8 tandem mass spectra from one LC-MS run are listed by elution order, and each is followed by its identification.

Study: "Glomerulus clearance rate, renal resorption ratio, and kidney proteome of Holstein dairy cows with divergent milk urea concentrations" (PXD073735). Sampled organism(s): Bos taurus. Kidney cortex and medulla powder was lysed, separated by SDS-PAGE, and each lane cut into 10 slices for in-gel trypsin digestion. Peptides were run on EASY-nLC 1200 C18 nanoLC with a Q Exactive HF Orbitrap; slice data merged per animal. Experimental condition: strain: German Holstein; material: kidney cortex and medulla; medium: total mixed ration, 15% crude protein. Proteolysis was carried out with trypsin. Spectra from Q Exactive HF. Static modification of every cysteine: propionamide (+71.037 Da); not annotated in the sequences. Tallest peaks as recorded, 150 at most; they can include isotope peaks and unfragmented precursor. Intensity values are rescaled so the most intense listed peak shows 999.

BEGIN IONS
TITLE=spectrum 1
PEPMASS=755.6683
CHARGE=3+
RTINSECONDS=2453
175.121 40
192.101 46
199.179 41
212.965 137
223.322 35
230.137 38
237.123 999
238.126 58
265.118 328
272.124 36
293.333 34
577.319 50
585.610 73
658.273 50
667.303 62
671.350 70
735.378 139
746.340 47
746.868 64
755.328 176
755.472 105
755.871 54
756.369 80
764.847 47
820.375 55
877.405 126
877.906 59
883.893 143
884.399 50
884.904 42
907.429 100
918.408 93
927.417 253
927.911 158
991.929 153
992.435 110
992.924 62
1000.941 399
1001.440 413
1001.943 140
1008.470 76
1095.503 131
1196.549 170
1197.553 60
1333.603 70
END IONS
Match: TYFSCTSAHTSTGDGTAMVTR
Assignment confidence: 0.99
Not ruled out: n/a
PTMs: only the fixed ones
Precursor error: -0.3 ppm
Share of listed intensity explained: 76%
What each peak is: a2 237.123 | y19 2+ iso1 1001.440 | y19 2+ 1000.941 | b2 265.118 | y18 2+ 927.417 | y12 1196.549 | y18 2+ iso1 927.911 | y19-H2O 2+ 991.929 | y17 2+ 883.893 | y19 2+ iso2 1001.943 | y7 735.378 | y11 1095.503 | y19-H2O 2+ iso1 992.435 | y9 907.429 | y18-H2O 2+ 918.408 | y10 1008.470 | y13 1333.603 | y13 2+ 667.303 | y12 iso1 1197.553 | a2 iso1 238.126 | y5 577.319 | y17 2+ iso1 884.399 | y15 2+ 746.340 | y17 2+ iso2 884.904 | y1 175.121

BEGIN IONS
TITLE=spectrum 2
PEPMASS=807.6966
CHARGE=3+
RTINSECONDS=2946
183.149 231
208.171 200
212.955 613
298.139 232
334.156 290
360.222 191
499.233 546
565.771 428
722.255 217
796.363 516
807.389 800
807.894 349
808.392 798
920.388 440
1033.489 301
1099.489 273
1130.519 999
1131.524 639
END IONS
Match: THIM(ox)PAEFSSCPLNSDEDVNK
Assignment confidence: 0.90
Not ruled out: n/a
PTMs: oxidation on M4
Precursor error: +2.3 ppm
Share of listed intensity explained: 57%
What each peak is: y10 1130.519 | y10 iso1 1131.524 | b4 499.233 | b7 796.363 | y8 920.388 | y10 2+ 565.771 | y9 1033.489 | b10-H2O 1099.489 | PAE internal 298.139 | y3 360.222

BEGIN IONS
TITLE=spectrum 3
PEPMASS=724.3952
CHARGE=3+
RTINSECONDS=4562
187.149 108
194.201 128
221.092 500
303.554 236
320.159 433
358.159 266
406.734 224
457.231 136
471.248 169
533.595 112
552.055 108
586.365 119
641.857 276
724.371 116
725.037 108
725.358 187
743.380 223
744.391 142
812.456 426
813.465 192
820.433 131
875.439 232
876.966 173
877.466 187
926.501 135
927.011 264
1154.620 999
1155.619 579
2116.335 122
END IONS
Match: YGVVLDEIKPSSAPELQAVR
Assignment confidence: 0.90
Not ruled out: n/a
PTMs: none
Precursor error: +0.2 ppm
Share of listed intensity explained: 72%
What each peak is: y11 1154.620 | y11 iso1 1155.619 | b2 221.092 | b3 320.159 | y7 812.456 | y12 2+ 641.857 | LDE internal 358.159 | y17 2+ iso1 927.011 | y7 2+ 406.734 | y7 iso1 813.465 | y16 2+ iso1 877.466 | y16 2+ 876.966 | VLDE internal 457.231 | y17 2+ 926.501 | y15 2+ 820.433 | y5 586.365

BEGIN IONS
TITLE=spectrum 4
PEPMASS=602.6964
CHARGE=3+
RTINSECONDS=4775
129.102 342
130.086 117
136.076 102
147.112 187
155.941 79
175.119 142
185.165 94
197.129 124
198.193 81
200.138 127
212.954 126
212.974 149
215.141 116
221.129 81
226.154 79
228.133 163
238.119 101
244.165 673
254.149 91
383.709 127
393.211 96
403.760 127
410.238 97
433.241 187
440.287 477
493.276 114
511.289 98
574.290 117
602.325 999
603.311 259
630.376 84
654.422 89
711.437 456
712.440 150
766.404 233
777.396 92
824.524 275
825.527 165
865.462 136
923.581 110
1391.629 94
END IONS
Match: QVLSTPGTVVLGTIPVPK
Assignment confidence: 0.90
Not ruled out: n/a
PTMs: none
Precursor error: +0.6 ppm
Share of listed intensity explained: 56%
What each peak is: y2 244.165 | y4 440.287 | y7 711.437 | y1-H2O 129.102 | y8 824.524 | b8-H2O 766.404 | y1 147.112 | y8 iso1 825.527 | b2 228.133 | y7 iso1 712.440 | y8-H2O 2+ 403.760 | a2 200.138 | PV internal 197.129 | y1-NH3 130.086 | TI internal 215.141 | y9 923.581 | b5-H2O 511.289 | b4-H2O 410.238 | y6 654.422 | y2-H2O 226.154

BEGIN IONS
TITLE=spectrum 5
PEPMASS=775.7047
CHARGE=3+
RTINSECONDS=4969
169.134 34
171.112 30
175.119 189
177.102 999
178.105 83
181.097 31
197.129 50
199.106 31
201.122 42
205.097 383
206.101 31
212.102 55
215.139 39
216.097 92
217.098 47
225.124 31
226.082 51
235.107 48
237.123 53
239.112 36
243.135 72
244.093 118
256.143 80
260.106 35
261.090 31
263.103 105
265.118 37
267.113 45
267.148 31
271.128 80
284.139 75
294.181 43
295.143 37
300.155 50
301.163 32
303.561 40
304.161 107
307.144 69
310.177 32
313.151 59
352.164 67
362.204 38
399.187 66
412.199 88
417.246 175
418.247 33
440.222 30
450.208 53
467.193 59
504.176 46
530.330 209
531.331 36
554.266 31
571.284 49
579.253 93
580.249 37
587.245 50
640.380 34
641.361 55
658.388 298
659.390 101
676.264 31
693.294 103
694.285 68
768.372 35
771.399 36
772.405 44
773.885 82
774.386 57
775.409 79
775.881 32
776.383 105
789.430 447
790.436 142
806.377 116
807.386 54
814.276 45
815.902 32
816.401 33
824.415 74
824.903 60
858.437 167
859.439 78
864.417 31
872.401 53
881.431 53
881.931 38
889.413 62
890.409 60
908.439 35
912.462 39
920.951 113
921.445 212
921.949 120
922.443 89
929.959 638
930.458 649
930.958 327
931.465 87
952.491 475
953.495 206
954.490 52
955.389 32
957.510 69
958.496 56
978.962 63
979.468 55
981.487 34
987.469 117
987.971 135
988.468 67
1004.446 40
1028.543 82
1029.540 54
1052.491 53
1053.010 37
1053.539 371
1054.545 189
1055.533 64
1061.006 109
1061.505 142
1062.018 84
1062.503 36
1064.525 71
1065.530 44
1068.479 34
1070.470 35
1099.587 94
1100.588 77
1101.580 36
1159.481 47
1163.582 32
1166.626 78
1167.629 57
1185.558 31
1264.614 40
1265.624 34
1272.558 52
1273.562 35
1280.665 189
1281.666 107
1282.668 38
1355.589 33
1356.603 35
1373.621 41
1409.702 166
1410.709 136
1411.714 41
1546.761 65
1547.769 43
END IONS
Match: GFFDPNTHENLTYMQLLER
Assignment confidence: 0.99
Not ruled out: n/a
PTMs: none
Precursor error: +1.2 ppm
Share of listed intensity explained: 75%
What each peak is: a2 177.102 | y15 2+ iso1 930.458 | y15 2+ 929.959 | y7 952.491 | y6 789.430 | b2 205.097 | y8 1053.539 | y15 2+ iso2 930.958 | y5 658.388 | y15-NH3 2+ 921.445 | y4 530.330 | y7 iso1 953.495 | y10 1280.665 | y1 175.119 | y8 iso1 1054.545 | y3 417.246 | y11 1409.702 | y17 2+ iso1 1061.505 | y6 iso1 790.436 | y11 iso1 1410.709 | y16 2+ iso1 987.971 | y15-NH3 2+ iso1 921.949 | EN internal 244.093 | y16 2+ 987.469 | y15-H2O 2+ 920.951 | y17 2+ 1061.006 | y2 304.161 | y10 iso1 1281.666 | FD internal 263.103 | PNTHEN internal 693.294 | y5 iso1 659.390 | PNTHE internal 579.253 | NT internal 216.097 | y15-NH3 2+ iso2 922.443 | y15 2+ iso3 931.465 | a2 iso1 178.105 | y12 2+ 773.885 | y9 1166.626 | y13 2+ 824.415 | LE internal 243.135 | b3 352.164 | y16 2+ iso2 988.468 | y12 1546.761 | y16-NH3 2+ 978.962 | PNT internal 313.151 | b4 467.193 | y12 2+ iso1 774.386 | y9 iso1 1167.629 | y5-NH3 641.361 | PN internal 212.102 | y16-NH3 2+ iso1 979.468 | PNTH internal 450.208 | TY-CO internal 237.123 | y14 2+ 881.431 | y17-NH3 2+ 1052.491 | y7 iso2 954.490 | b11 1272.558 | EN-H2O internal 226.082 | LT-H2O internal 197.129 | FD-CO internal 235.107 | b10 1159.481 | y6-NH3 772.405 | y12 iso1 1547.769 | y11 iso2 1411.714 | b12 1373.621 | LT internal 215.139 | y14 2+ iso1 881.931 | y10 iso2 1282.668 | b10 2+ 580.249 | TY internal 265.118 | FF internal 295.143 | TH internal 239.112 | y4 iso1 531.331 | MQ internal 260.106 | b12-H2O iso1 1356.603 | b11 iso1 1273.562 | y5-H2O 640.380 | y13-NH3 2+ iso1 816.401 | y3 iso1 418.247 | b12-H2O 1355.589 | y13-NH3 2+ 815.902 | b2 iso1 206.101 | LE-H2O internal 225.124 | FF-CO internal 267.148

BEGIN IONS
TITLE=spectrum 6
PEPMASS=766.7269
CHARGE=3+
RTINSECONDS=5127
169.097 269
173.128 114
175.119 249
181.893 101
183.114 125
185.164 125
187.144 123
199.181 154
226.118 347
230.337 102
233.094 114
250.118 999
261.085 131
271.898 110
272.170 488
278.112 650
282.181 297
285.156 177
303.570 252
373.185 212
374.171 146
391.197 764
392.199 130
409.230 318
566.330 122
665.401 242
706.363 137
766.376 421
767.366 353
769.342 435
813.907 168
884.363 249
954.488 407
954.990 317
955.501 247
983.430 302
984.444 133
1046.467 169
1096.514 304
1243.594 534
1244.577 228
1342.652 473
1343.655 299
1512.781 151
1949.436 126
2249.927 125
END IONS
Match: NYLPAINGIVFLVDCADHPR
Assignment confidence: 0.99
Not ruled out: n/a
PTMs: only the fixed ones
Precursor error: -1.7 ppm
Share of listed intensity explained: 69%
What each peak is: a2 250.118 | b3 391.197 | b2 278.112 | y10 1243.594 | y2 272.170 | y11 1342.652 | y6 769.342 | y17 2+ 954.488 | y3 409.230 | y17 2+ iso1 954.990 | y9 1096.514 | y8 983.430 | y11 iso1 1343.655 | LPA internal 282.181 | PA internal 169.097 | y1 175.119 | y7 884.363 | b3-H2O 373.185 | ING internal 285.156 | y14 2+ 813.907 | y13 1512.781 | b3-NH3 374.171 | b2-NH3 261.085 | b3 iso1 392.199 | PAINGI internal 566.330

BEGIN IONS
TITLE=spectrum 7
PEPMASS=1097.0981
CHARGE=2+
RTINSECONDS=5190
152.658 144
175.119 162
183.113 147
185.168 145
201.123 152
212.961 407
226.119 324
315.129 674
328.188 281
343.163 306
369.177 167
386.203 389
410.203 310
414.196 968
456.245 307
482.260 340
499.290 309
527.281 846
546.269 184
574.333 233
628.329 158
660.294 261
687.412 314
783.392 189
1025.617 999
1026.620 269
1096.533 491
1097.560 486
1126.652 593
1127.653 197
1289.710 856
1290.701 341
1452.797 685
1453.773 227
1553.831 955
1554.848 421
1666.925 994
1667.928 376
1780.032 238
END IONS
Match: AGADVIITYYTPQLLQWLK
Assignment confidence: 0.99
Not ruled out: n/a
PTMs: none
Precursor error: -3.0 ppm
Share of listed intensity explained: 66%
What each peak is: y8 1025.617 | y13 1666.925 | b5 414.196 | y12 1553.831 | y10 1289.710 | b6 527.281 | y11 1452.797 | b4 315.129 | y9 1126.652 | a5 386.203 | y13 iso1 1667.928 | PQ internal 226.119 | y5 687.412 | GADV internal 343.163 | DVI internal 328.188 | y8 iso1 1026.620 | y14 1780.032 | y4 574.333 | y9 iso1 1127.653

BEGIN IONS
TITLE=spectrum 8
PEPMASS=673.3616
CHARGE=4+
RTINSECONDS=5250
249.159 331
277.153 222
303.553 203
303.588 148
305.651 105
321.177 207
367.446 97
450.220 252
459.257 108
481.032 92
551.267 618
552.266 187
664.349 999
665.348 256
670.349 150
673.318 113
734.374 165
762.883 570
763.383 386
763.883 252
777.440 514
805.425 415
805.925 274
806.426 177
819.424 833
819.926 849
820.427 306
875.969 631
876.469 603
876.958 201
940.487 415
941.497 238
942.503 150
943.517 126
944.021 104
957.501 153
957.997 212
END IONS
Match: KLSVSSDTVQHGVEGLIYLLTESSK
Assignment confidence: 0.90
Not ruled out: n/a
PTMs: none
Precursor error: -0.0 ppm
Share of listed intensity explained: 81%
What each peak is: y6 664.349 | b16 2+ iso1 819.926 | b16 2+ 819.424 | b17 2+ 875.969 | y5 551.267 | b17 2+ iso1 876.469 | b15 2+ 762.883 | y7 777.440 | y8 940.487 | b15 2+ iso1 763.383 | b5-H2O 2+ 249.159 | b16 2+ iso2 820.427 | y6 iso1 665.348 | b15 2+ iso2 763.883 | y4 450.220 | y8 iso1 941.497 | IY internal 277.153 | b18 2+ iso1 957.997 | y3 321.177 | y5 iso1 552.266 | b14 2+ 734.374 | b18 2+ 957.501 | y8 iso2 942.503 | b9 2+ 459.257